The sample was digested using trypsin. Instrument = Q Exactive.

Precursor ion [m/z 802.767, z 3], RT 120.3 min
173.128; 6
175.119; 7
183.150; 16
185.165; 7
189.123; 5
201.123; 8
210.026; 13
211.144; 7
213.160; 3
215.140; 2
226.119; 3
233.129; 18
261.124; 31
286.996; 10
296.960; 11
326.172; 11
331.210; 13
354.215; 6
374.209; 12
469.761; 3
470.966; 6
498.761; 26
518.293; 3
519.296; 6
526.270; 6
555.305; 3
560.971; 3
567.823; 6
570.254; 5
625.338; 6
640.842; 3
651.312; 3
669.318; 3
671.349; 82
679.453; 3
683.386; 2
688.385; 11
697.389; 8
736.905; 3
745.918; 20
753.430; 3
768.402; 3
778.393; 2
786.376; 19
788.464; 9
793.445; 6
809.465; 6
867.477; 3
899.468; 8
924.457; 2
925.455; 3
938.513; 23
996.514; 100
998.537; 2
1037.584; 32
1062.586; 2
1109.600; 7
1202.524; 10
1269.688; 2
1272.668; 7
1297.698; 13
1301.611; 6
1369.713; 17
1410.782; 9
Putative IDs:
1. VANKPLWEVPYLPIDPQDVGR	near certain, 99%
Molecular formula: C112H172N28O31
Calculated mass: 2405.2743 Da
Matched intensity: 73%
Neutral mass: 2405.279 Da
Assigned peaks: 996.514 [y9]; 671.349 [y6]; 1037.584 [b9]; 261.124 [internal PY]; 498.761 [y9^2]; 938.513 [b8]; 786.376 [y7]; 233.129 [internal PY-CO]; 1369.713 [y12]; 183.150 [internal PL-CO]; 1297.698 [b11]; 331.210 [y3]; 374.209 [internal PYL]; 326.172 [internal EVP]; 1410.782 [b12]; 899.468 [y8]; 697.389 [b12-NH3^2]; 1109.600 [y10]; 175.119 [y1]; 1272.668 [y11]; 211.144 [internal PL]; 526.270 [internal PLWE]; 519.296 [b9^2]; 567.823 [b10^2]; 625.338 [internal PLWEV]; 809.465 [b7]; 226.119 [internal PQ]; 640.842 [b11-NH3^2]; 469.761 [b8^2]; 555.305 [y10^2]